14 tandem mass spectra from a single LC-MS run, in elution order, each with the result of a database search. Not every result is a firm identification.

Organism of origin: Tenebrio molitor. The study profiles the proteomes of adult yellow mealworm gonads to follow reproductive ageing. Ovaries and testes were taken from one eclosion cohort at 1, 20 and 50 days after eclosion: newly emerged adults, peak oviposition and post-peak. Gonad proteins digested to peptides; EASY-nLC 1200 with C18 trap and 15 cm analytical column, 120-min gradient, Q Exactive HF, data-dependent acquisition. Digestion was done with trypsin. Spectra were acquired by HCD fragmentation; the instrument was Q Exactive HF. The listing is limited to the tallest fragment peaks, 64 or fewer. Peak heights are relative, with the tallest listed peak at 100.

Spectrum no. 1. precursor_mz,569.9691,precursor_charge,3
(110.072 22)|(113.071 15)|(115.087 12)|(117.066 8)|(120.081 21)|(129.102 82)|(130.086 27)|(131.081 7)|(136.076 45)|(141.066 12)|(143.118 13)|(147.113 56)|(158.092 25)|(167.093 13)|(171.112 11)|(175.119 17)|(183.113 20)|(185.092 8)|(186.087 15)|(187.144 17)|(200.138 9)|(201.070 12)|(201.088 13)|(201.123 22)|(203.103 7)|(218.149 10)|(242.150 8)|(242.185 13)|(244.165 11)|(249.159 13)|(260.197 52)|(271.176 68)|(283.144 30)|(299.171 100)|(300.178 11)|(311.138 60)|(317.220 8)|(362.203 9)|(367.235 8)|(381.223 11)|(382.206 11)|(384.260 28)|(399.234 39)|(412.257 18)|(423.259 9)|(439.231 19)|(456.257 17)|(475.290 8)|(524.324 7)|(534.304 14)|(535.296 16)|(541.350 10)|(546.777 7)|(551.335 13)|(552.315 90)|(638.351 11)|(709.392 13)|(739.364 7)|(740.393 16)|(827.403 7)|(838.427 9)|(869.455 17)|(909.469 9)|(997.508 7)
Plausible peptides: {"EVSEH(+57.02)PEKVDALVAK": "15%", "EVSEHPE(+57.02)KVDALVAK": "5%", "EVSE(+57.02)HPEKVDALVAK": "5%", "something unlisted": "75%"}
Precursor neutral mass: 1706.885 Da
Peak assignments for the leading candidate: y1+ at 147.113; y2+ at 218.149; y3+ at 317.220; y13++ at 740.393; y1-H2O+ at 129.102; y1-NH3+ at 130.086; y2-H2O+ at 200.138; b5-H2O++ at 311.138; a2+ at 201.123; Imm-H at 110.072

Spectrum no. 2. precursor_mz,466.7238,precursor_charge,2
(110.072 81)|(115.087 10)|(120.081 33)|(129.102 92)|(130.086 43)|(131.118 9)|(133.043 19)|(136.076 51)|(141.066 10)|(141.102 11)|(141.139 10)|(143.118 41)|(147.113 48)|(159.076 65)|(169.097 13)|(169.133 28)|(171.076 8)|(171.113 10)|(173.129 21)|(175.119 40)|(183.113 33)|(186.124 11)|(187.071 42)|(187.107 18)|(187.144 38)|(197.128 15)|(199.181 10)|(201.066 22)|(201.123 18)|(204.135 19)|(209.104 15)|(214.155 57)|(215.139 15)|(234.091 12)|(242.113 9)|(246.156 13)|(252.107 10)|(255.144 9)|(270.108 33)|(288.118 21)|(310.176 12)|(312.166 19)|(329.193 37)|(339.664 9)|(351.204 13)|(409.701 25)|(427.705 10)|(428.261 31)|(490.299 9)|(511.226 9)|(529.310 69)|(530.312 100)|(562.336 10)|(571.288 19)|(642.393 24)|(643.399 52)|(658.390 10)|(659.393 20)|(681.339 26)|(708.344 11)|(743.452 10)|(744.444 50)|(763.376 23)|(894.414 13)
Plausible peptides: {"(+43.01)-AHGLC(+57.02)FGK": "85%", "something unlisted": "15%"}
Bond coverage: 6 of 7
Precursor neutral mass: 931.433 Da
Peak assignments: y1+ at 147.113; y2+ at 204.135; y3+ at 351.204; y4+ at 511.226; y6+ at 681.339; y7++ at 409.701; b2+ at 252.107; y1-H2O+ at 129.102; y1-NH3+ at 130.086; y2-H2O+ at 186.124; y2-NH3+ at 187.107; Imm-H at 110.072; Imm-F at 120.081; Imm-C(cam) at 133.043

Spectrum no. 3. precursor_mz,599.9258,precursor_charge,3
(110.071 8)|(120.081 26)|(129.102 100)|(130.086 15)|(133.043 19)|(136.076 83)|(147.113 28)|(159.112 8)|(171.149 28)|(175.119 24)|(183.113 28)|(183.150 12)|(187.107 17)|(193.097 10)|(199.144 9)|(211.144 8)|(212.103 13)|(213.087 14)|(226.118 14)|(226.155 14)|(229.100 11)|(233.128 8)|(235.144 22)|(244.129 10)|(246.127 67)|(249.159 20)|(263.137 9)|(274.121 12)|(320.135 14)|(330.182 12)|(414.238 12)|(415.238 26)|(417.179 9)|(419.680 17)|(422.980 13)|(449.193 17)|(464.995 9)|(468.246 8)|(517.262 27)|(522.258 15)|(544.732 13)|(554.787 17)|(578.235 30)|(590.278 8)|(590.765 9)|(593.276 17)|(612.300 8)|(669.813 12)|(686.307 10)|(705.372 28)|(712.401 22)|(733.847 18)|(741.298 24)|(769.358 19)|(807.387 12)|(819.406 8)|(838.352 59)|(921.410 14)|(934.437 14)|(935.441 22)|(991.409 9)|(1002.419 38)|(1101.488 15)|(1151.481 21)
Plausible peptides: {"C(+57.02)LEDKPTDPYENC(+57.02)R isolated at M+1": "99%"}
Bond coverage: 7 of 13
Precursor neutral mass: 1796.756 Da (M+1 peak)
Peak assignments: y1+ at 175.119; y3+ at 449.193; y4+ at 578.235; y5+ at 741.298; y6+ at 838.352; y6++ at 419.680; y9+ at 1151.481; b2+ at 274.121; a1+ at 133.043; a2+ at 246.127; Imm-Y at 136.076

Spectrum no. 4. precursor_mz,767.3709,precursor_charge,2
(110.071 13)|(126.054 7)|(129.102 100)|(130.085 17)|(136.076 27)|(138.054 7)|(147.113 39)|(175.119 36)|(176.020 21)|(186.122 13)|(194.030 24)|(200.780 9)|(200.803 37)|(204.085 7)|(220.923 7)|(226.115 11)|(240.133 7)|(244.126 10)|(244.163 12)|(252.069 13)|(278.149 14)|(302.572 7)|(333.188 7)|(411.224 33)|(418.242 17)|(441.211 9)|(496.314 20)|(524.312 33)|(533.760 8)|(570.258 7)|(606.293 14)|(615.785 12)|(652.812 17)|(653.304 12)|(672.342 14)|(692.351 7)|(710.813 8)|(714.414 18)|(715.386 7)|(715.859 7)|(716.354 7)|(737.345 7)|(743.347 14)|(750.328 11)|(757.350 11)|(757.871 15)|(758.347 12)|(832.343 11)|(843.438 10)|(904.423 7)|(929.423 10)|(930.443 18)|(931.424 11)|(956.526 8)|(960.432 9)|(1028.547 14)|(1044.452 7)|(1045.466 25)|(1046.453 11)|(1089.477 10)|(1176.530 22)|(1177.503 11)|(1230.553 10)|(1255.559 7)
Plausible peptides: {"LDKSEKFDEYMK isolated at M+1": "99%"}
Bond coverage: 9 of 11
Precursor neutral mass: 1532.727 Da (M+1 peak)
Peak assignments: y1+ at 147.113; y2+ at 278.149; y3+ at 441.211; y4+ at 570.258; y6+ at 832.343; y7+ at 960.432; y8+ at 1089.477; y9+ at 1176.530; y10++ at 652.812; b10+ at 1255.559; y1-NH3+ at 130.085; precursor-H2O++ at 757.871; precursor-NH3++ at 758.347; Imm-Y at 136.076

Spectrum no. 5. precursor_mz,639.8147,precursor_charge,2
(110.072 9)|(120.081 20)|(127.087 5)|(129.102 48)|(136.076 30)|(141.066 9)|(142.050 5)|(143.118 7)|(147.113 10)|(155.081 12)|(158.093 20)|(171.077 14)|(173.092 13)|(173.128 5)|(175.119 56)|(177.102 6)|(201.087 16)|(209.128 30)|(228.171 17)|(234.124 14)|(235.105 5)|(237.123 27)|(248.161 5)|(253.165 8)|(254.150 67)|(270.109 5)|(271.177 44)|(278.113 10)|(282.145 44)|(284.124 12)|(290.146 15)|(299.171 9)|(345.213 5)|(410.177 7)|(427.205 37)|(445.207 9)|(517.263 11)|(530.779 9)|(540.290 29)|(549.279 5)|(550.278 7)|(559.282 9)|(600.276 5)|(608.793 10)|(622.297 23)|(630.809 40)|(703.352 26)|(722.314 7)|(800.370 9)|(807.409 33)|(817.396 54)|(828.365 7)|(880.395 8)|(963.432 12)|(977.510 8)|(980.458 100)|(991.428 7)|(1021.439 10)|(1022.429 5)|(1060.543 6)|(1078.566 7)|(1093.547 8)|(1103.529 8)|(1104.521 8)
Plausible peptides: {"(+57.02)-QIYNYIHDR": "80%", "something unlisted": "20%"}
Precursor neutral mass: 1277.615 Da
Peak assignments: y1+ at 175.119; y2+ at 290.146; y3+ at 427.205; y4+ at 540.290; y5+ at 703.352; y6+ at 817.396; y7+ at 980.458; y8+ at 1093.547; b2+ at 299.171; b8+ at 1104.521; y3-NH3+ at 410.177; y6-NH3+ at 800.370; y7-NH3+ at 963.432; b2-NH3+ at 282.145; b3-NH3+ at 445.207; b5-NH3+ at 722.314; a1+ at 158.093; a2+ at 271.177; precursor-H2O++ at 630.809; internal YN at 278.113; Imm-H at 110.072; Imm-Y at 136.076

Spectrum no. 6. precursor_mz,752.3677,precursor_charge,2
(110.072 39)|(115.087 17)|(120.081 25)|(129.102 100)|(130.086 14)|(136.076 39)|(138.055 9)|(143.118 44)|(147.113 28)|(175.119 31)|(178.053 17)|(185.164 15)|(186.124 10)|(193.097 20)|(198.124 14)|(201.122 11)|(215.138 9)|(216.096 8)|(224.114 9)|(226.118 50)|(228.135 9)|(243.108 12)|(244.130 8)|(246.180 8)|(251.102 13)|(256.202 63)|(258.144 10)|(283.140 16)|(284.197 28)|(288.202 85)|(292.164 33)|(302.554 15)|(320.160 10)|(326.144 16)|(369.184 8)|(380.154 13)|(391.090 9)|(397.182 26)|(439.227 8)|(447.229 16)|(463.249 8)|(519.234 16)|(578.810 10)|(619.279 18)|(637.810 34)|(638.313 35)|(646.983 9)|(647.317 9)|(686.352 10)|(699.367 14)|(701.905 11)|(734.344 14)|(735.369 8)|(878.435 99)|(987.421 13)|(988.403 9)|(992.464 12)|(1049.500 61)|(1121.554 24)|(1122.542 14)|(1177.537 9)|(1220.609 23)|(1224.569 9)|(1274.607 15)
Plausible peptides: {"IDPQGNPSQYDIR isolated at M+1": "99%"}
Bond coverage: 5 of 12
Precursor neutral mass: 1502.721 Da (M+1 peak)
Peak assignments: y1+ at 175.119; y2+ at 288.202; y7+ at 878.435; y9+ at 1049.500; y11+ at 1274.607; y11++ at 637.810; a2+ at 201.122; internal PQG at 283.140; internal PQGN at 397.182; Imm-Y at 136.076; y11++ M+1 at 638.313

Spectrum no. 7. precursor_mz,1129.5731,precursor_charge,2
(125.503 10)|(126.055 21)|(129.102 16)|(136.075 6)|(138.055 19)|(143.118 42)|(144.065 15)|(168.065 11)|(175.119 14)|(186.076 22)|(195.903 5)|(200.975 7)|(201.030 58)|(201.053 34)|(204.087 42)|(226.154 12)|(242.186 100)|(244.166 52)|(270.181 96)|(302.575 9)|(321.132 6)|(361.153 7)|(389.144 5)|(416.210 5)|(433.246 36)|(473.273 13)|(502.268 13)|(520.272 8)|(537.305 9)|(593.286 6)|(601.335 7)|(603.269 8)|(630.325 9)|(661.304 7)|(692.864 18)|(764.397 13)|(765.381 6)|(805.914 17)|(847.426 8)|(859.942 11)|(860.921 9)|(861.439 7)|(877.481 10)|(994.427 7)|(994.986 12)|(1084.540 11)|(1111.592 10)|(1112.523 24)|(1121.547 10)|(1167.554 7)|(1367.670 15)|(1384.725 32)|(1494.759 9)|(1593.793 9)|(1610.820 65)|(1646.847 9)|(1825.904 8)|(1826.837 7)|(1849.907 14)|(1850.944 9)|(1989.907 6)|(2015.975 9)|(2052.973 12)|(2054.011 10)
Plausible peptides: {"(+57.02)-LVYSQPEPSHSVIYQTQPK": "70%", "something unlisted": "30%"}
Precursor neutral mass: 2257.132 Da
Peak assignments: y2+ at 244.166; y4+ at 473.273; y5+ at 601.335; y6+ at 764.397; y7+ at 877.481; y12+ at 1384.725; y12++ at 692.864; y14+ at 1610.820; y14++ at 805.914; y16+ at 1825.904; y17++ at 994.986; b2+ at 270.181; b3+ at 433.246; b4+ at 520.272; b13+ at 1494.759; y1-H2O+ at 129.102; y2-H2O+ at 226.154; y14-NH3+ at 1593.793; y15-NH3++ at 861.439; b4-H2O+ at 502.268; b5-H2O+ at 630.325; a1+ at 143.118; a2+ at 242.186; Imm-Y at 136.075

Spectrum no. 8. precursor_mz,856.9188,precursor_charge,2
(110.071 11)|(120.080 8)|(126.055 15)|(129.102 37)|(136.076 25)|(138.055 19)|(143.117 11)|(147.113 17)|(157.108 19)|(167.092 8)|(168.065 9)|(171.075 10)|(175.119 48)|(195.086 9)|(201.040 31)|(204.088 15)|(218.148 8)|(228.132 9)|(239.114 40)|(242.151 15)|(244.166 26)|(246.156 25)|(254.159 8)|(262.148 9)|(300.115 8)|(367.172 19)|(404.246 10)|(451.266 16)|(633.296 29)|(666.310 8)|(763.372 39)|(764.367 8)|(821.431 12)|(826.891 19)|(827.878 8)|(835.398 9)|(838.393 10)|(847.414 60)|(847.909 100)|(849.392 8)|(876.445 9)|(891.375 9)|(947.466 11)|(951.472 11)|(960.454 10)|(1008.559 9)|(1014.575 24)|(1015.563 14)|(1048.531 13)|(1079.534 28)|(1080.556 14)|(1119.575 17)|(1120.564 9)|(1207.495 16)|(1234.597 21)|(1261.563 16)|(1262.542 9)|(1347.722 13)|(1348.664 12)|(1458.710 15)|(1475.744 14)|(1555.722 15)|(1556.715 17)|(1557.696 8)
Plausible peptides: {"RPYTDEELQEYIR isolated at M+1": "99%"}
Bond coverage: 6 of 12
Precursor neutral mass: 1711.823 Da (M+1 peak)
Peak assignments: y1+ at 175.119; y3+ at 451.266; y8+ at 1079.534; y12+ at 1555.722; b2+ at 254.159; b5+ at 633.296; b7+ at 891.375; b10+ at 1261.563; y1-H2O+ at 157.108; precursor-H2O++ at 847.414; precursor-NH3++ at 847.909; Imm-Y at 136.076; y12+ M+1 at 1556.715

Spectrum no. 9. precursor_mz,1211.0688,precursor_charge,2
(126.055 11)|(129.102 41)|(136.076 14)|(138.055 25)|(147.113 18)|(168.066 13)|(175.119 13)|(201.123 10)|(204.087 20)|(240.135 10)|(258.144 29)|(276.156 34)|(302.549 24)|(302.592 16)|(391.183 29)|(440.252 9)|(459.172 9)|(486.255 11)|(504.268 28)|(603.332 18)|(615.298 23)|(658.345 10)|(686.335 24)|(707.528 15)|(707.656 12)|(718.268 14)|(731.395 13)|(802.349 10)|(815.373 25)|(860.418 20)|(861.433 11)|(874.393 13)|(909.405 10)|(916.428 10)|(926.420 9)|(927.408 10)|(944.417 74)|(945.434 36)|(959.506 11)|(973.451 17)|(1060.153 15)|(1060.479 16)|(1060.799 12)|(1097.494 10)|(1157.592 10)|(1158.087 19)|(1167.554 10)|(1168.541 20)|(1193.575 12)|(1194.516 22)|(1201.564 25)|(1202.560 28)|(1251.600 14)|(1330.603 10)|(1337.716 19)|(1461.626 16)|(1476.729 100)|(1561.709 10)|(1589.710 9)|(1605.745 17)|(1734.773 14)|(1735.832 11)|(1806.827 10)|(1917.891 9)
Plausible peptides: {"KVEEEAEEPQYEVEQVLDEK isolated at M+1": "99%"}
Bond coverage: 13 of 19
Precursor neutral mass: 2420.123 Da (M+1 peak)
Peak assignments: y1+ at 147.113; y2+ at 276.156; y3+ at 391.183; y4+ at 504.268; y5+ at 603.332; y6+ at 731.395; y8+ at 959.506; y10+ at 1251.600; y12+ at 1476.729; y13+ at 1605.745; y14+ at 1734.773; b4+ at 486.255; b5+ at 615.298; b6+ at 686.335; b7+ at 815.373; b8+ at 944.417; b12+ at 1461.626; b15++ at 909.405; y1-H2O+ at 129.102; y2-H2O+ at 258.144; y16-NH3+ at 1917.891; b8-H2O+ at 926.420; b8-NH3+ at 927.408; a6+ at 658.345; a8+ at 916.428; precursor-H2O++ at 1201.564; internal EEEA at 459.172; Imm-Y at 136.076

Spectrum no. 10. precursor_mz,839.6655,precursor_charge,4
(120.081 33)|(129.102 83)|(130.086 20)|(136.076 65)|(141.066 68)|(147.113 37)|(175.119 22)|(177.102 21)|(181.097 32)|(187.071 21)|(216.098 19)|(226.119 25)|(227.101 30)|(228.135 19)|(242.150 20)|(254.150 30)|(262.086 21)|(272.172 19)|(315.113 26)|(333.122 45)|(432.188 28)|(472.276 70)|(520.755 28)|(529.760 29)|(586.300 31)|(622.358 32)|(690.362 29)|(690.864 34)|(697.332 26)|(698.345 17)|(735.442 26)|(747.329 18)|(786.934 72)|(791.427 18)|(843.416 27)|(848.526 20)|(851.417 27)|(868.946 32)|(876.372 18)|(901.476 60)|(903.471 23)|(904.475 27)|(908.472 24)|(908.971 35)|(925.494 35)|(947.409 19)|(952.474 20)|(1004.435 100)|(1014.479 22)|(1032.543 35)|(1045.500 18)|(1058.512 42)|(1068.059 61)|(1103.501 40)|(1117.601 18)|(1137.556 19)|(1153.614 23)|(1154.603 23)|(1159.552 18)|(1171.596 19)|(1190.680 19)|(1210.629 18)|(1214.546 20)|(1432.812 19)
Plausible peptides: {"C(+57.02)TAVSSAGEADAVADVIVEENVHKPTLTAENR isolated at M+2": "90%"}
Bond coverage: 11 of 31
Precursor neutral mass: 3354.633 Da (M+2 peak)
Peak assignments: y1+ at 175.119; y8+ at 901.476; y15++ at 868.946; y16++ at 925.494; y18++ at 1032.543; y19++ at 1068.059; y20++ at 1117.601; y22++ at 1210.629; b2+ at 262.086; b3+ at 333.122; b4+ at 432.188; b3-H2O+ at 315.113; internal SAG at 216.098; internal AVA at 242.150

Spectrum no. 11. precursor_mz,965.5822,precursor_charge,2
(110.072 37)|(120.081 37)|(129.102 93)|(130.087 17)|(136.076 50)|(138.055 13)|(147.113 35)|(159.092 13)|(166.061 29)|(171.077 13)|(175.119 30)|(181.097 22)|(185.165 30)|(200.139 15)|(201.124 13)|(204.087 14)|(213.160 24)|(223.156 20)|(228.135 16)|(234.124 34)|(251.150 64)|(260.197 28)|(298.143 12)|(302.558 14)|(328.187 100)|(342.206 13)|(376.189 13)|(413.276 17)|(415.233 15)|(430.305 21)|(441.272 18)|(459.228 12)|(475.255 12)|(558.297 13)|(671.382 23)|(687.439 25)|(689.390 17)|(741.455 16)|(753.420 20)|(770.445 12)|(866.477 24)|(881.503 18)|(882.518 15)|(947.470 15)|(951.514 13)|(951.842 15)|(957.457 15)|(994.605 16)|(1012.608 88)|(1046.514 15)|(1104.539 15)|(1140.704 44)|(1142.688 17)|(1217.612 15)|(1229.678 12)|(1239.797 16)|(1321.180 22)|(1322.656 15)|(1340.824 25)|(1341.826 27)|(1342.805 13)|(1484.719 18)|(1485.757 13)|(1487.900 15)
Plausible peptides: {"VLDLFTVKPIDKEGIIK isolated at M+2": "99%"}
Bond coverage: 11 of 16
Precursor neutral mass: 1929.150 Da (M+2 peak)
Peak assignments: y1+ at 147.113; y2+ at 260.197; y4+ at 430.305; y6+ at 687.439; y9+ at 1012.608; y10+ at 1140.704; y12+ at 1340.824; y13+ at 1487.900; b2+ at 213.160; b3+ at 328.187; b4+ at 441.272; b6+ at 689.390; y1-H2O+ at 129.102; y1-NH3+ at 130.087; y4-NH3+ at 413.276; y9-H2O+ at 994.605; b6-H2O+ at 671.382; b7-H2O+ at 770.445; b16-H2O++ at 882.518; a2+ at 185.165; internal LDL at 342.206; internal DLF at 376.189; Imm-F at 120.081; y12+ M+1 at 1341.826

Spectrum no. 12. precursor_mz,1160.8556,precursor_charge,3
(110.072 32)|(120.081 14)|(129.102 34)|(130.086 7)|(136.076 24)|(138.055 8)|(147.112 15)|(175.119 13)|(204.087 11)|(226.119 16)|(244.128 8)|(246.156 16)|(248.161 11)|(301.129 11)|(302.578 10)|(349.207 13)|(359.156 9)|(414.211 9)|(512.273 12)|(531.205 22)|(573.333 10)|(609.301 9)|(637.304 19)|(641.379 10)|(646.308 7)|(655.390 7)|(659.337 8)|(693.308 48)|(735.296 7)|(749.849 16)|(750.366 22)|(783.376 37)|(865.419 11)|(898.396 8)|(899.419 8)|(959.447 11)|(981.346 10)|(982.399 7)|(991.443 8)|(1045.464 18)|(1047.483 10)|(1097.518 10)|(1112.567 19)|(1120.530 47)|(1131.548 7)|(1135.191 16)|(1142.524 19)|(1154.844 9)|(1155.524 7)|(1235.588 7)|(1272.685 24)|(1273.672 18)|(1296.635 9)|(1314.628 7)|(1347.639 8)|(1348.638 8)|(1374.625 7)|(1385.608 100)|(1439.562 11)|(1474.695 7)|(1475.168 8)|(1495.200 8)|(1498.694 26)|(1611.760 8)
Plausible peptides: {"DKDGDGFMDTEEVKNWILPQDFDHAEAEAR isolated at M+2": "95%", "DKDGDGFMDTEEVKN(+0.98)WILPQDFDHAEAEAR isolated at M+1": "5%"}
Bond coverage: 16 of 29
Precursor neutral mass: 3479.545 Da (M+2 peak)
Peak assignments for the leading candidate: y1+ at 175.119; y2+ at 246.156; y6+ at 646.308; y7+ at 783.376; y8+ at 898.396; y9+ at 1045.464; y12+ at 1385.608; y12++ at 693.308; y13+ at 1498.694; y13++ at 749.849; y14+ at 1611.760; y15++ at 899.419; y25++ at 1474.695; b2+ at 244.128; b3+ at 359.156; b5+ at 531.205; b7+ at 735.296; b9+ at 981.346; b13+ at 1439.562; b18++ at 1047.483; b2-H2O+ at 226.119; internal NW at 301.129; internal NWI at 414.211; Imm-H at 110.072; Imm-F at 120.081

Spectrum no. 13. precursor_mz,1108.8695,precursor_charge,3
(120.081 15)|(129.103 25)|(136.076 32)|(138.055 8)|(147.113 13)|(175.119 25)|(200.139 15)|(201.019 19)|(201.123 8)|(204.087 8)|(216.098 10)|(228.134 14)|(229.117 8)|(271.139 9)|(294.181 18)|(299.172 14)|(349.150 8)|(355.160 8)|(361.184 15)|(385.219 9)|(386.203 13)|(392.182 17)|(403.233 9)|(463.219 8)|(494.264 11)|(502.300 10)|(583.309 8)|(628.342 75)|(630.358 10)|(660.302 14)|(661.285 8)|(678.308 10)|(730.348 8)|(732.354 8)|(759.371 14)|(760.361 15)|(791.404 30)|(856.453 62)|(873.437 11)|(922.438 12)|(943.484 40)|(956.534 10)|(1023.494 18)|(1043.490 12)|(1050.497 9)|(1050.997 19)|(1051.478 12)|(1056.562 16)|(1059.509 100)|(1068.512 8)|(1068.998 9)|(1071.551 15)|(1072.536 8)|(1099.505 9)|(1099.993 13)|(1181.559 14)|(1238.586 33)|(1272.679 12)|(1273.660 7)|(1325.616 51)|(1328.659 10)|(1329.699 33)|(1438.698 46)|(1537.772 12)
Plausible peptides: {"QAAAQFESNLSNFLGTNSDGSQLSPEQVQQK isolated at M+1": "85%", "something unlisted": "15%"}
Bond coverage: 9 of 30
Precursor neutral mass: 3323.587 Da (M+1 peak)
Peak assignments: y1+ at 147.113; y3+ at 403.233; y4+ at 502.300; y5+ at 630.358; y7+ at 856.453; y8+ at 943.484; y9+ at 1056.562; y12+ at 1328.659; b3+ at 271.139; y1-H2O+ at 129.103; y3-H2O+ at 385.219; y3-NH3+ at 386.203; y19-NH3++ at 1023.494; b10-NH3+ at 1043.490; internal SNF at 349.150; internal PEQ at 355.160; Imm-F at 120.081

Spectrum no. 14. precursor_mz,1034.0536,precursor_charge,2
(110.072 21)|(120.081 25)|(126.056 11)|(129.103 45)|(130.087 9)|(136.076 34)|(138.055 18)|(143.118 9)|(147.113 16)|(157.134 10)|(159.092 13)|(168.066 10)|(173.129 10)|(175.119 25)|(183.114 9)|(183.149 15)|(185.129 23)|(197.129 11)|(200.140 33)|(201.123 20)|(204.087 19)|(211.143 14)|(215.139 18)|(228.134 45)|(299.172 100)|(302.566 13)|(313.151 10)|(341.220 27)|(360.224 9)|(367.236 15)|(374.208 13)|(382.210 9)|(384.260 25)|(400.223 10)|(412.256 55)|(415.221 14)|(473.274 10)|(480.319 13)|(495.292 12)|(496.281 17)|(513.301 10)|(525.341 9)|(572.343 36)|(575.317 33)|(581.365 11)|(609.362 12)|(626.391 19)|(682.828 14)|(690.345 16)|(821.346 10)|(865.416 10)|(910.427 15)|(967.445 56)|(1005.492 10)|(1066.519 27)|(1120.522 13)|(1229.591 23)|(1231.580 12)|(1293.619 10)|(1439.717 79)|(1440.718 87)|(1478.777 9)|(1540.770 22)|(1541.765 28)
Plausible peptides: {"ALNLLTPLYVGGYDSQNVK isolated at M+2": "99%"}
Bond coverage: 13 of 18
Precursor neutral mass: 2066.093 Da (M+2 peak)
Peak assignments: y1+ at 147.113; y3+ at 360.224; y5+ at 575.317; y6+ at 690.345; y8+ at 910.427; y9+ at 967.445; y10+ at 1066.519; y11+ at 1229.591; y13+ at 1439.717; y14+ at 1540.770; b2+ at 185.129; b3+ at 299.172; b4+ at 412.256; b5+ at 525.341; b6+ at 626.391; y1-H2O+ at 129.103; y1-NH3+ at 130.087; b6-NH3+ at 609.362; a2+ at 157.134; a4+ at 384.260; internal PL-CO at 183.149; internal LT-H2O at 197.129; internal LN-CO at 200.140; internal PL at 211.143; internal LT at 215.139; internal LN at 228.134; internal LNL at 341.220; internal PLY at 374.208; internal PLYV at 473.274; Imm-Y at 136.076; y13+ M+1 at 1440.718; y14+ M+1 at 1541.765